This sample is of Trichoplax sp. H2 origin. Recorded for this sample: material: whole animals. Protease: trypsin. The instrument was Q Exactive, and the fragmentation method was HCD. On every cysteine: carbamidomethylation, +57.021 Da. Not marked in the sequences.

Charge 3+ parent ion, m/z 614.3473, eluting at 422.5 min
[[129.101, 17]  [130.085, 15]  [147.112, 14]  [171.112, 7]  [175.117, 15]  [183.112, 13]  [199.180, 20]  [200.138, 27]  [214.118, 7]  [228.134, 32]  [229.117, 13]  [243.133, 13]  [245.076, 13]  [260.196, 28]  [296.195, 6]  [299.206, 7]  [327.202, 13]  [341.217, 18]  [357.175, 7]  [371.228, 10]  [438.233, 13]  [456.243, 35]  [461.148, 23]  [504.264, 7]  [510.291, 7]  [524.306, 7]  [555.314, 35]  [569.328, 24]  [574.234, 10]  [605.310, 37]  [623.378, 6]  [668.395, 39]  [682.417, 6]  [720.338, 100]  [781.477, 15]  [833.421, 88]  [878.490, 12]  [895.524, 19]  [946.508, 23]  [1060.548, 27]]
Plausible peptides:
#1 VGGLEVLINLLDTDEIK (0.99)
Chemical formula: C82H141N19O28
Monoisotopic mass: 1840.0193 Da
Share of listed intensity explained: 86%
From protein: Armadillo repeat-containing protein 4 (TRIADDRAFT_63243, B3RRF6)
Residues: 453-469
Neutral mass: 1840.020 Da
Peak identities: a2 (129.10); y1-NH3 (130.09); y1 (147.11); int(GL) (171.11); int(IN-CO) (200.14); b3 (214.12); int(IN) (228.13); int(EV) (229.12); int(LE) (243.13); int(DE) (245.08); y2 (260.20); a4 (299.21); b4 (327.20); int(LIN) (341.22); int(GGLE) (357.18); y3-H2O (371.23); b5-H2O (438.23); b5 (456.24); int(DTDE) (461.15); y4 (504.26); b6 (555.31); y5 (605.31); b7 (668.40); y6 (720.34); b8 (781.48); y7 (833.42); b9-NH3 (878.49); b9 (895.52); y8 (946.51); y9 (1060.55)